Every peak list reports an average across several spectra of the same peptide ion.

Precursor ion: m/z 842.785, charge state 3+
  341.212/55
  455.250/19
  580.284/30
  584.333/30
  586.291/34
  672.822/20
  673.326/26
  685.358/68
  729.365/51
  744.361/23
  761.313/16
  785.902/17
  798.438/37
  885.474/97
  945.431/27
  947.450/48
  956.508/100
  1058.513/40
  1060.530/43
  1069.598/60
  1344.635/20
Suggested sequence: VASVNLC[Carbamidomethyl]SNITGQILASLVMNPPK, 0.99
Chemical formula: C109H188N30O34S2
Theoretical neutral mass: 2525.3346 Da
Share of listed intensity explained: 71%
Bond coverage: 13 of 23
Residues whose order the peaks leave open: V1-L6, S8-N9, T11-Q13, P22-K24
Explained peaks: 341.212 y3 | 455.250 y4 | 584.333 b6 | 586.291 y5 | 685.358 y6 | 744.361 b7 | 798.438 y7 | 885.474 y8 | 945.431 b9 | 956.508 y9 | 1058.513 b10 | 1069.598 y10 | 1344.635 b13

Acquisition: The sample was taken from Zea mays. Peptides were fragmented with CID.